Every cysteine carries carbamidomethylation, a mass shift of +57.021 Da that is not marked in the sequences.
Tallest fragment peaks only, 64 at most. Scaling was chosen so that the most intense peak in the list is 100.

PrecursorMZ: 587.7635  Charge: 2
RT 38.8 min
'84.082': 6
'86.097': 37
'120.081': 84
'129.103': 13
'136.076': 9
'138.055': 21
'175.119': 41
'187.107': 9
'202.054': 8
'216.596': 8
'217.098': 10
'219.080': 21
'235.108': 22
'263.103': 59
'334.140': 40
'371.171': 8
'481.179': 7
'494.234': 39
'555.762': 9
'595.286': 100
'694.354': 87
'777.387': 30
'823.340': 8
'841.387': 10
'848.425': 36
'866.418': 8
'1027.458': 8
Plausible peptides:
1. FDAM[Oxidation]VTGFDR 99%
Molecular formula: C51H75N13O17S
Monoisotopic mass: 1173.5125 Da
Error: -0.0 ppm
Backbone bonds with an ion: 7 of 9
Neutral mass: 1173.512 Da
Order not shown by the fragments: G7-D9
Labelled peaks: {"imm F": 120.081, "y1": 175.119, "int AM[Oxidation]": 219.080, "a2": 235.108, "b2": 263.103, "b3": 334.140, "b4": 481.179, "y4": 494.234, "parent-CH4SO(2+)": 555.762, "y5": 595.286, "y6": 694.354, "y7-CH4SO": 777.387, "y7": 841.387, "y8-CH4SO": 848.425, "y9": 1027.458}

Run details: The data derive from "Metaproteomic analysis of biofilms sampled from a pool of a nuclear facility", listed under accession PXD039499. Biofilms were scraped from the walls of a nuclear facility storage pool at four locations. Each sample was analysed once by metaproteomics to identify taxa and compare the functions of the two main genera. Cleavage enzyme: trypsin. These spectra were measured on Q Exactive HF.